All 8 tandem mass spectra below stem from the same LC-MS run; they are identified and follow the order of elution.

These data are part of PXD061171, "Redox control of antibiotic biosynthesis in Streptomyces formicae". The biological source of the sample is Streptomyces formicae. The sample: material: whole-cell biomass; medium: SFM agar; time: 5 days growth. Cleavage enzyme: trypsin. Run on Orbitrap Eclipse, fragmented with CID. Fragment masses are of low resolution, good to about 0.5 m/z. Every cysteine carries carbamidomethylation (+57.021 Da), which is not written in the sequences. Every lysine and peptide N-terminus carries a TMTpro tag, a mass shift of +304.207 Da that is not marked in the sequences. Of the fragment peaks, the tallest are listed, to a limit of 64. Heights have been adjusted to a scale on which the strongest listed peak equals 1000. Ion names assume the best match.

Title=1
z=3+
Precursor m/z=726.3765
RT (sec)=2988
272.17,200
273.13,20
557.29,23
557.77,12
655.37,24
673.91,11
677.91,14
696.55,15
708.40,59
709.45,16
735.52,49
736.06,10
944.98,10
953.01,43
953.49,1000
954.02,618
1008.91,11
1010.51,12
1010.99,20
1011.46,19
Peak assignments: y2 +PR = 272.17, y6 = 708.40, b4^2+ = 557.29, b7^2+ +QID = 735.52, b11^2+ = 953.49
Plausible peptides: {"KCTDQIDYTGDPR": "90%"}
Elemental formula: C80[13C]14H151N21[15N]4O31S | Monoisotopic mass: 2176.1080 Da | Precursor error: -0.1 ppm

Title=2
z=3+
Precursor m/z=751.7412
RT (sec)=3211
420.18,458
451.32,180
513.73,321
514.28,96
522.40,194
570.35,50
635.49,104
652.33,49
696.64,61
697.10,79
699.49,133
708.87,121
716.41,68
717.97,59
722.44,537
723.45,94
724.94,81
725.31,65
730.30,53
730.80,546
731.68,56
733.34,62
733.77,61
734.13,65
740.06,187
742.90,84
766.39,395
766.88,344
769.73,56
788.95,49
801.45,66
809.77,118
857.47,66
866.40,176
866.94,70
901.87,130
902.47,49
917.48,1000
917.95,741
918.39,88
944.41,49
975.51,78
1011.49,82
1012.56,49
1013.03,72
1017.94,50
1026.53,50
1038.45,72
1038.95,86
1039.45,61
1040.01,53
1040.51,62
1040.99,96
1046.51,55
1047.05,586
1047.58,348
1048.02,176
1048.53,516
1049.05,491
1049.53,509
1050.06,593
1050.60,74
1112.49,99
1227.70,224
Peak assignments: y1 +K = 451.32, y2 +A = 522.40, y3 +L = 635.49, y4 +S = 722.44, y8 = 1227.70, y11^2+ +PHD = 788.95, y13^2+ +TR = 917.48, b1 +D = 420.18, b6 = 1026.53, b6^2+ = 513.73, b7^2+ +I = 570.35, b9^2+ +YN = 708.87, b10^2+ +D = 766.39, b11^2+ +S = 809.77, b12^2+ +L = 866.40, b13^2+ +A = 901.87, y4 13C = 723.45
Plausible peptides: {"DTRPHDIYNDSLAK": "99%"}
Elemental formula: C86[13C]14H159N23[15N]4O31 | Monoisotopic mass: 2252.2046 Da | Precursor error: -1.3 ppm

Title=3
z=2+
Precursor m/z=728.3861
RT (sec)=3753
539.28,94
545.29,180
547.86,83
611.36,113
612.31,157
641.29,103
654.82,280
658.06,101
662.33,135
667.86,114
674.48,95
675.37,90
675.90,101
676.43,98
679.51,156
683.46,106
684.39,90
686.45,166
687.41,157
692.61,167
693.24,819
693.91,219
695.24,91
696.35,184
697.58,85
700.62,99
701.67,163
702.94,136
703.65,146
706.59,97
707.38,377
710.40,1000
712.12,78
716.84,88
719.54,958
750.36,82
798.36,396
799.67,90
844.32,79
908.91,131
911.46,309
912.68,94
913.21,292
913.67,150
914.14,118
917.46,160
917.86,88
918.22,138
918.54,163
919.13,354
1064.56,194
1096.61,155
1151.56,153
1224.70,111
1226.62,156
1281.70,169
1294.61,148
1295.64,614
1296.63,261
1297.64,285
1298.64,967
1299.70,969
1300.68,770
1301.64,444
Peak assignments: y5 = 545.29, y7 +WL = 844.32, y9 +GY = 1064.56, b3 +SGY = 612.31, b4 +W = 798.36, b5 +L = 911.46, b7 +GQ = 1096.61, b8 +Q = 1224.70, b9 +G = 1281.70, precursor-H2O^2+ = 719.54
Plausible peptides: {"SGYWLGQQGR": "90%"}
Elemental formula: C59[13C]7H99N17[15N]2O18 | Monoisotopic mass: 1454.7591 Da | Precursor error: -1.0 ppm

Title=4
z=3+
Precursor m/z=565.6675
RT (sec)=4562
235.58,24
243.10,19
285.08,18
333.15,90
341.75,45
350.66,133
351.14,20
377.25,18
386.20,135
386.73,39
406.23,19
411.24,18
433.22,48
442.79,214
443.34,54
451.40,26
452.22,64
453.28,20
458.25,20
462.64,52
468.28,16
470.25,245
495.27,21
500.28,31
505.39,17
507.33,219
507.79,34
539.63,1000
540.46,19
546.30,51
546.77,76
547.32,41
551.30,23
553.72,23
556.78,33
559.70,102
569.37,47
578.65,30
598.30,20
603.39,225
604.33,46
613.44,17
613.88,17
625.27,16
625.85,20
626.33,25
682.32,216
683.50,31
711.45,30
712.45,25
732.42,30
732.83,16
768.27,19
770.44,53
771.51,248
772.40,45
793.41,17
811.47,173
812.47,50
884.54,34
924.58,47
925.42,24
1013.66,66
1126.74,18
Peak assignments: y3 +TGR = 333.15, y4 +H = 470.25, y5 +V = 569.37, y6^2+ +L = 341.75, y7 +E = 811.47, y8 +L = 924.58, y10^2+ +PA = 546.77, b2 +GA = 433.22, b3 +L = 546.30, b4 +G = 603.39, b5^2+ +P = 350.66, b6 +A = 771.51, b6^2+ = 386.20, b7 +L = 884.54, b7^2+ = 442.79, b8 +E = 1013.66, b8^2+ = 507.33, b9 +L = 1126.74, b12^2+ +VHT = 732.42, y4-H2O = 452.22, y5-H2O = 551.30, y6 or b11^2+ = 682.32, precursor-H2O^3+ = 559.70, y4-H2O 13C = 453.28, b4 13C = 604.33, b6 13C = 772.40, y7 13C = 812.47, y8 13C = 925.42
Plausible peptides: {"GALGPALELVHTGR": "99%"}
Elemental formula: C69[13C]7H128N20[15N]2O21 | Monoisotopic mass: 1693.9800 Da | Precursor error: +0.4 ppm

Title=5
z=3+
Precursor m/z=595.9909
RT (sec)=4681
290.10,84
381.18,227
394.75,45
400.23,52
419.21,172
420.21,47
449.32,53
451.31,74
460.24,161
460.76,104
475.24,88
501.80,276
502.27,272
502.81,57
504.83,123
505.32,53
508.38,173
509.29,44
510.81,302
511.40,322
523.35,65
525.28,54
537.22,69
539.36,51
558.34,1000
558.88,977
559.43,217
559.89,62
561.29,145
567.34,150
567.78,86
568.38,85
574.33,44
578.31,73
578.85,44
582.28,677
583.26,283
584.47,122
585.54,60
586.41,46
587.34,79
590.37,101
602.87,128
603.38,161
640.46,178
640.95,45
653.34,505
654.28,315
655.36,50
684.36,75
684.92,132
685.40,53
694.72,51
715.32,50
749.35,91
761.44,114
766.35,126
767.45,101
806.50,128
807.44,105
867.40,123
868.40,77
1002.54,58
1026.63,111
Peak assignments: y2 +DR = 290.10, y3 +E = 419.21, y4 +Y = 582.28, y5 +A = 653.34, y6 +L = 766.35, y7 +T = 867.40, b3 +LTA = 590.37, b5 +SE = 806.50, b6^2+ +L = 460.24, b7^2+ +T = 510.81, b8^2+ +L = 567.34, b9^2+ +A = 602.87, b10^2+ +Y = 684.36, b6-H2O^2+ = 451.31, b7-H2O^2+ = 501.80, b8-H2O^2+ = 558.34, y6-NH3 or b11^2+ = 749.35, y3 13C = 420.21, y4 13C = 583.26, y7 13C = 868.40
Plausible peptides: {"LTASELTLAYEDR": "99%"}
Elemental formula: C72[13C]7H129N17[15N]2O27 | Monoisotopic mass: 1784.9481 Da | Precursor error: +1.6 ppm

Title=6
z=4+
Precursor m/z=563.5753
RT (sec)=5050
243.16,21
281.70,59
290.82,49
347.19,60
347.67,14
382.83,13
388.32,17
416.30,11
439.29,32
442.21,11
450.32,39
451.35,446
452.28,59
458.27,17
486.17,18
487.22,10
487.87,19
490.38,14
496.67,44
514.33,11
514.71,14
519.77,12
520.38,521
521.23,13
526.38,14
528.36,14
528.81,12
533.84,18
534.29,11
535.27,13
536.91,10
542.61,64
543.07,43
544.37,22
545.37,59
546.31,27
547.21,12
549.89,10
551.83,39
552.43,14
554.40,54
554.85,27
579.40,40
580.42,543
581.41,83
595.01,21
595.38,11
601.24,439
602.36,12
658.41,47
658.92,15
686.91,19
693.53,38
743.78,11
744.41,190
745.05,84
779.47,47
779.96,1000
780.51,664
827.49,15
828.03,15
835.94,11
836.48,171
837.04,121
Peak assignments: y1 +K = 451.35, y2 +E = 580.42, y2^2+ = 290.82, y3 +L = 693.53, y3^2+ = 347.19, b7^2+ = 544.37, b9^2+ +DL = 658.41, b11^2+ +GD = 744.41, b12^2+ +A = 779.96, b13^2+ +L = 836.48, y1 13C = 452.28, y2 13C = 581.41
Plausible peptides: {"LRDEGVLDLGDALEK": "99%"}
Elemental formula: C86[13C]14H169N21[15N]4O32 | Monoisotopic mass: 2250.2717 Da | Precursor error: +0.2 ppm

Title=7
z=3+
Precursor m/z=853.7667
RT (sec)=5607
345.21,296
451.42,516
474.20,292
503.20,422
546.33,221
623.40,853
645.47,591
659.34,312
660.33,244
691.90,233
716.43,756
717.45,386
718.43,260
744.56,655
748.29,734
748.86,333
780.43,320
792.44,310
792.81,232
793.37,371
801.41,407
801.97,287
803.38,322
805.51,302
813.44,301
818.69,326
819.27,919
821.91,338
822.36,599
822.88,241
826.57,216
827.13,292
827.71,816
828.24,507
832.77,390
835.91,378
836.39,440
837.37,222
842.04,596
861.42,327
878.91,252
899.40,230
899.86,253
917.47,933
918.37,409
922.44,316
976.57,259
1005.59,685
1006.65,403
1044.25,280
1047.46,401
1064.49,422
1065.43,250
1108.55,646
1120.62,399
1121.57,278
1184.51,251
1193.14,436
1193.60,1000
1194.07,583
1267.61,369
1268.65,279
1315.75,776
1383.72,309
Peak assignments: y3 +GIR = 345.21, y4 +E = 474.20, y6 +GQ = 659.34, y7 +G = 716.43, y8 +S = 803.38, y10 +GG = 917.47, y11 +M(+15.99) = 1064.49, y16^2+ = 827.71, b2 +IQ = 546.33, b3 +V = 645.47, b4 +F = 792.44, b6 +NV = 1005.59, b7 +D = 1120.62, b9^2+ +FD = 691.90, b10^2+ +L = 748.29, b11^2+ +M(+15.99) = 822.36, b13^2+ +GG = 878.91, b14^2+ +S = 922.44, b20^2+ = 1193.14, y7 13C = 717.45, y10 13C = 918.37, b6 13C = 1006.65, y11 13C = 1065.43, b7 13C = 1121.57
Plausible peptides: {"IQVFNVDFDLM(+15.99)GGSGGQEGIR": "99%"}
Elemental formula: C105[13C]7H176N28[15N]2O36S | Monoisotopic mass: 2558.2760 Da | Precursor error: +0.9 ppm

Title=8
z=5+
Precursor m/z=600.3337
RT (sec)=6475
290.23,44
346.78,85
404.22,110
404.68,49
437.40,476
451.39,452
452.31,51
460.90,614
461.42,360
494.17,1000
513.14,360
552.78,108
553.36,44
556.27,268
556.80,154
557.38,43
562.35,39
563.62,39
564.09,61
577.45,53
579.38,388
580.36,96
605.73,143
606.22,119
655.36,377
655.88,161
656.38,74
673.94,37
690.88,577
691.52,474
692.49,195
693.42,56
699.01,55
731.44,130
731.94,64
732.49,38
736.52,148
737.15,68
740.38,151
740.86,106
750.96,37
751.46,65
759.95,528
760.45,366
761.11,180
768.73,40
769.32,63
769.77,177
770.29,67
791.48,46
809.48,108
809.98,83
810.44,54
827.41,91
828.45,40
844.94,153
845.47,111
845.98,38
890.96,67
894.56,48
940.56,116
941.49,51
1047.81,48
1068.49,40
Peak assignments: y1 +K = 451.39, y2 +Q = 579.38, y2^2+ = 290.23, y3^2+ +L = 346.78, y4 +V = 791.48, y7^2+ +EAL = 552.78, y9^2+ +EI = 673.94, y11^2+ +GD = 759.95, y12^2+ +V = 809.48, y13^2+ +A = 844.94, y14^2+ +V = 894.56, b7^2+ = 556.27, b8^2+ +V = 605.73, b9^2+ +V = 655.36, b10^2+ +A = 690.88, b11^2+ +V = 740.38, b14^2+ +GDE = 890.96, b17^2+ +IEA = 1047.81, y2-NH3 = 562.35, y10^2+ or b11-H2O^2+ = 731.44, y1 13C = 452.31, y2 13C = 580.36
Plausible peptides: {"HDVDPNEVVAVGDEIEALVLQK": "99%"}
Elemental formula: C120[13C]14H219N29[15N]4O43 | Monoisotopic mass: 2996.6316 Da | Precursor error: +0.2 ppm